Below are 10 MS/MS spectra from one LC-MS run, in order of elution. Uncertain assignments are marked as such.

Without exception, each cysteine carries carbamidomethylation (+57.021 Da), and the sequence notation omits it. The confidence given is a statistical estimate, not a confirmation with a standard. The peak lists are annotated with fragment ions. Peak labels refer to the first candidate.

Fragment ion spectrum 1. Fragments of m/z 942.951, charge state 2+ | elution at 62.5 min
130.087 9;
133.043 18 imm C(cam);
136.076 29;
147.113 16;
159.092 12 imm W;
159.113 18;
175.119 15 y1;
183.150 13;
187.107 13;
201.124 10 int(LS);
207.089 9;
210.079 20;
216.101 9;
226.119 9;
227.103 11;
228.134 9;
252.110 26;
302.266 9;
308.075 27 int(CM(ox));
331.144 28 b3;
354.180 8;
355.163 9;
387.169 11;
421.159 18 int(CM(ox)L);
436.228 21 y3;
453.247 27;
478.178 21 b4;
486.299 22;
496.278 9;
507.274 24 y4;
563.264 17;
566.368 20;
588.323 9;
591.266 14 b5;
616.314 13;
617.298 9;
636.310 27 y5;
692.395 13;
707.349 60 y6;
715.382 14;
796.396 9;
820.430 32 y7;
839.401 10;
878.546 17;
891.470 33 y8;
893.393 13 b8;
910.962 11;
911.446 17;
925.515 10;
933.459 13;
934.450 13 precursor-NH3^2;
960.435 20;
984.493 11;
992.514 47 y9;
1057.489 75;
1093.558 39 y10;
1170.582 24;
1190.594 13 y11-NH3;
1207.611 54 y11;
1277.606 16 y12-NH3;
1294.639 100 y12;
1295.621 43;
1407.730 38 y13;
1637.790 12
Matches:
* AVCM(ox)LSNTTAIAEAW(kyn)AR (0.90)

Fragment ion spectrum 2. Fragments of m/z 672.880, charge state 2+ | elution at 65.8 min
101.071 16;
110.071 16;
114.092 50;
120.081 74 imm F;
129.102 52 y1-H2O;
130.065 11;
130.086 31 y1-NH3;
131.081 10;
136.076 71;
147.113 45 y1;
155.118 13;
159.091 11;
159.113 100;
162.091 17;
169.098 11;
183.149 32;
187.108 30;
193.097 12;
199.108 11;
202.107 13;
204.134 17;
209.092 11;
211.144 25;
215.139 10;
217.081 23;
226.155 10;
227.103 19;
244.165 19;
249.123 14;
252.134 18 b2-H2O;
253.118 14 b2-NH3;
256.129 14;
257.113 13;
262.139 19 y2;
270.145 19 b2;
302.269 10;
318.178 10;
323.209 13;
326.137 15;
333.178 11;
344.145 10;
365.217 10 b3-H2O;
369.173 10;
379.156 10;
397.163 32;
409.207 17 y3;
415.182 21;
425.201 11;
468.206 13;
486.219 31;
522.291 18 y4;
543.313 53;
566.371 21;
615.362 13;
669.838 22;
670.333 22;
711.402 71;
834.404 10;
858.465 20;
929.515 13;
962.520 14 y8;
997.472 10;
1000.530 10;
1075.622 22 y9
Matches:
* (+26)-DKLNNLVLFDK (0.70)

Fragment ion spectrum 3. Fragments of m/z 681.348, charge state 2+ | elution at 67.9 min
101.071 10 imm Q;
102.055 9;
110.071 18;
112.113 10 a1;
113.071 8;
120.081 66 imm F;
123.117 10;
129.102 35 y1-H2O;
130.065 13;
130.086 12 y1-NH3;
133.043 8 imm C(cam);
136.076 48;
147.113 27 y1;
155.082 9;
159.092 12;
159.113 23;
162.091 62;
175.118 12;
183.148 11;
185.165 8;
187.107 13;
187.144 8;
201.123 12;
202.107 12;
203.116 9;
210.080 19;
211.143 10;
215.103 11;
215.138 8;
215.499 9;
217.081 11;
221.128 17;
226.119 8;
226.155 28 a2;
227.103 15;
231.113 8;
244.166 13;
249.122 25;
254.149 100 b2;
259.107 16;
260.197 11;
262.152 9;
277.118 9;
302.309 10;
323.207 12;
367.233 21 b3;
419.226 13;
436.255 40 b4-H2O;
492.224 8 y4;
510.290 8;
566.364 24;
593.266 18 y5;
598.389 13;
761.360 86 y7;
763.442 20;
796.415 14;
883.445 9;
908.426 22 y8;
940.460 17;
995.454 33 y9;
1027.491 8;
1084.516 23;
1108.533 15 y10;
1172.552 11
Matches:
* (+26)-LNISFPATGCQK (0.85)

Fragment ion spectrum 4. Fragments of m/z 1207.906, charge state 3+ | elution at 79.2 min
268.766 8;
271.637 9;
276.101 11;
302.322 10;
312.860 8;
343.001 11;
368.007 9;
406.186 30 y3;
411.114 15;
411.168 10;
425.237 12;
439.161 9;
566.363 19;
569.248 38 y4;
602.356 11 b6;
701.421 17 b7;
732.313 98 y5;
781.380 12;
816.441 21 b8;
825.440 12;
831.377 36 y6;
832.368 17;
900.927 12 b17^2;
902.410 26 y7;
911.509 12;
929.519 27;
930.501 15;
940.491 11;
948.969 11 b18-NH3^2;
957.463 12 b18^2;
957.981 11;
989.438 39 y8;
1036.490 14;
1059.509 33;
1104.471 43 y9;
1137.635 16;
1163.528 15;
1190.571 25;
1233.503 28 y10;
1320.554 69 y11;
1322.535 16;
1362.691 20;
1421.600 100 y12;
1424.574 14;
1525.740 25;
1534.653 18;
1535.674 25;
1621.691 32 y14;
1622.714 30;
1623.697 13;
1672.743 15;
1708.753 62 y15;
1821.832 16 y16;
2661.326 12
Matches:
* SKATLTVDKSSSTAYMQ(deam)LSSLTSEDSAVYYCAR (0.75)
* SKATLTVDKSSSTAYMQLSSLTSEDSAVYYCAR picked at isotope +1 (0.10)
Deamidation and a 13C precursor both add about 1 Da.

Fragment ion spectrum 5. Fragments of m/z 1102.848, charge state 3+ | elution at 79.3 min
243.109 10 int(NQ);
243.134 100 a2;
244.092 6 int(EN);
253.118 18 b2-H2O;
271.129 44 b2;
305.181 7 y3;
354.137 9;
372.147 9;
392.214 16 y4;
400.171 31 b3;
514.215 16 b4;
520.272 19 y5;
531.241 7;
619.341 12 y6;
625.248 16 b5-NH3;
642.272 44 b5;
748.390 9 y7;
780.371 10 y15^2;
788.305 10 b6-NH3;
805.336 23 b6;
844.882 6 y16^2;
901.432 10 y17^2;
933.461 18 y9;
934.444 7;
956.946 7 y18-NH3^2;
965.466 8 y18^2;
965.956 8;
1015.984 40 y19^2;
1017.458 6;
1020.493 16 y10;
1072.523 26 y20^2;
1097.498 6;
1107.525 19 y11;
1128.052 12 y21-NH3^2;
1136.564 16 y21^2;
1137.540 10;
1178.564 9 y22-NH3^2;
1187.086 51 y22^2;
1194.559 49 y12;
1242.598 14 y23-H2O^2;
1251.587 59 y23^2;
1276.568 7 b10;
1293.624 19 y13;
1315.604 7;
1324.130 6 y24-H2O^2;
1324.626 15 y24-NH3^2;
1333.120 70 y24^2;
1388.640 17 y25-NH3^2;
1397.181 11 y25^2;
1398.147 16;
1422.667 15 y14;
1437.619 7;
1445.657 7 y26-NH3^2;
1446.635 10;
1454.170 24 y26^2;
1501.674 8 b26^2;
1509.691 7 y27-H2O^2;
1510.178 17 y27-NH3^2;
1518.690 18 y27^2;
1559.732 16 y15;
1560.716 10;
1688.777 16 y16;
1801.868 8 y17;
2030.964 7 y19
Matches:
* (ac)-DIENQYETQITQIEHEVSSSGQEVQSSAK (0.75)

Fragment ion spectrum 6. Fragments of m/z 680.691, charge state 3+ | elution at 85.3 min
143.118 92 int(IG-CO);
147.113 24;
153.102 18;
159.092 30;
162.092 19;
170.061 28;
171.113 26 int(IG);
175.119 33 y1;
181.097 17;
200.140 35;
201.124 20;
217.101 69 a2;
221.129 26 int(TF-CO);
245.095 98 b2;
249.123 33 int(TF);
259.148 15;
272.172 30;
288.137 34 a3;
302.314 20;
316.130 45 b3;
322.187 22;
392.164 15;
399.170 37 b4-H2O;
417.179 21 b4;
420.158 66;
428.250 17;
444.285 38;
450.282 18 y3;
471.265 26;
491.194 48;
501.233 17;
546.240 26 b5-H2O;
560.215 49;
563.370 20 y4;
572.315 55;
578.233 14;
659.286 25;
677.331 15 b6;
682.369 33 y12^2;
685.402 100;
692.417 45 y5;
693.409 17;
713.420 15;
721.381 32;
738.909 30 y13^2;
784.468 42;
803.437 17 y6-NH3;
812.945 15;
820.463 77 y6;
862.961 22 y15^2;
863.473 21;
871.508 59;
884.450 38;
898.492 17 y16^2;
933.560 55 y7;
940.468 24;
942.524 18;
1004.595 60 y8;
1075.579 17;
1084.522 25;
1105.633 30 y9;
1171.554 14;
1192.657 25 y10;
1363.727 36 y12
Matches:
* (ac)-MAATFIGNSTAIQELFKR (0.85)

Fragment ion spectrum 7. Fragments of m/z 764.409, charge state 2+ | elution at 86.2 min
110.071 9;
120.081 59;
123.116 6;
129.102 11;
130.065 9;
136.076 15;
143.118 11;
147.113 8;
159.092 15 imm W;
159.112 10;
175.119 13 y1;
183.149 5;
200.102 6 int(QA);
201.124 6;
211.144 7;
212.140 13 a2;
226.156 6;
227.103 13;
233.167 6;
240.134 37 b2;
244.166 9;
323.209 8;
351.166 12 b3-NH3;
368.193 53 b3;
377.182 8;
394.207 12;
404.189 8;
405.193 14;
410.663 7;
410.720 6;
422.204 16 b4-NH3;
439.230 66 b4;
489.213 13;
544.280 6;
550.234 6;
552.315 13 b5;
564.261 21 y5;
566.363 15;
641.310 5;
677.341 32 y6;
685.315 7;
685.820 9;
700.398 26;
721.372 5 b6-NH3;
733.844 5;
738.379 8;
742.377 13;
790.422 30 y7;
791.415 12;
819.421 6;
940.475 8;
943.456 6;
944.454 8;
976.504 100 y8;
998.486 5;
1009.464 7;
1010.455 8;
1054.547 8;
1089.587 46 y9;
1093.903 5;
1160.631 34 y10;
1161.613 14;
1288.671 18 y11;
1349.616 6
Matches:
* (+26)-VNQAIWLLCTGAR (0.85)

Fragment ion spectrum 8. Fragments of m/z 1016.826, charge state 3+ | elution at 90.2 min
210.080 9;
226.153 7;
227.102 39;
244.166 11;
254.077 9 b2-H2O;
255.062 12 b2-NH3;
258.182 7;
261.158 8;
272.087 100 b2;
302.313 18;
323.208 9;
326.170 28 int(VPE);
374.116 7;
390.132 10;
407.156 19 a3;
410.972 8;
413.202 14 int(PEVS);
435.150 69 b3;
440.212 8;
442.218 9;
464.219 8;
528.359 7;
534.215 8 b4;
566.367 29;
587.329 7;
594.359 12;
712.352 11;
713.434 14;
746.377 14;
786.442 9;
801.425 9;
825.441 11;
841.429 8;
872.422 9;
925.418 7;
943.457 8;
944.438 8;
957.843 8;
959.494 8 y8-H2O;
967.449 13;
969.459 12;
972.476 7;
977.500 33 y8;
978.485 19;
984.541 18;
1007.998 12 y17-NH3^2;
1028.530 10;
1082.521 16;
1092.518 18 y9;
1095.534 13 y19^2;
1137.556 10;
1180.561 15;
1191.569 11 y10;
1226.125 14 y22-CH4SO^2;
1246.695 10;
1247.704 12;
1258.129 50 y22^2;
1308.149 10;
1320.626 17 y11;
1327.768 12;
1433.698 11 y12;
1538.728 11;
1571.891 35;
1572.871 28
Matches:
* (ac)-DNYVPEVSALDQEIIEVDPDTKEM(ox)LK (0.35)

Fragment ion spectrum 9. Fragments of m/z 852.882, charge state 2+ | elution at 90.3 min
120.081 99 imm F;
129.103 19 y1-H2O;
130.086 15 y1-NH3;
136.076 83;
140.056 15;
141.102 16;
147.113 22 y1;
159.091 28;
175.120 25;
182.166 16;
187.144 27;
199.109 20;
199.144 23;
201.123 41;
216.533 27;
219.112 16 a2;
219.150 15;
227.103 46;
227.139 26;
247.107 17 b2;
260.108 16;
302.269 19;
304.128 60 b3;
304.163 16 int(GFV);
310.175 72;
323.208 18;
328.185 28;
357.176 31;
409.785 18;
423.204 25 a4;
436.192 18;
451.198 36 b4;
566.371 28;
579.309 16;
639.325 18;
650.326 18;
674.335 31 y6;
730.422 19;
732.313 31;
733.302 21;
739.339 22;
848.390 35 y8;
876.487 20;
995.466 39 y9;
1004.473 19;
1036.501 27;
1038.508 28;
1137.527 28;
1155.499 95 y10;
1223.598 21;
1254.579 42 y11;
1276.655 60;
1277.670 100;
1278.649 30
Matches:
* (ac)-GFGFVCFSSPEEATK (0.80)

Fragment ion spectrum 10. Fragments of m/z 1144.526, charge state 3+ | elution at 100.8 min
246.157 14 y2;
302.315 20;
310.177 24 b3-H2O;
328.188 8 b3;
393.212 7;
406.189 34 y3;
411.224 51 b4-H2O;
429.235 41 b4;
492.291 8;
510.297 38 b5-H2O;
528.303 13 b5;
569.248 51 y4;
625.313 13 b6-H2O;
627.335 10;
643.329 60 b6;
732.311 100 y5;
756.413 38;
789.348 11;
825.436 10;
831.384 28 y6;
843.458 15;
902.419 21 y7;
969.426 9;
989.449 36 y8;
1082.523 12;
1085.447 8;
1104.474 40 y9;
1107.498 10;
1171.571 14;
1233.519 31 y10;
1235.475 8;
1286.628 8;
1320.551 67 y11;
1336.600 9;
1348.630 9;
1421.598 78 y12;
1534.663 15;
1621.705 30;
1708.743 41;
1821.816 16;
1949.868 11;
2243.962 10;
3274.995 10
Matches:
* (ac)-ATLTVDKSSSTAYMQLSSPTSEDSAVYYCAR (0.90)

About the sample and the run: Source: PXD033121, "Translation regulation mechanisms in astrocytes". Taxonomy: Mus musculus. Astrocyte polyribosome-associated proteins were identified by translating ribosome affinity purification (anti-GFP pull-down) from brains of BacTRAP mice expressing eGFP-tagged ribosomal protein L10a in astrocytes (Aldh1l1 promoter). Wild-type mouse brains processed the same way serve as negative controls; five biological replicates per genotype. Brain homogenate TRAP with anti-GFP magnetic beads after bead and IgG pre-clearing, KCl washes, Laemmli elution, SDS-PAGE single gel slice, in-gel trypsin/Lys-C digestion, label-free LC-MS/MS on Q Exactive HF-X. The sample was digested using trypsin. Ion dissociation was performed by HCD.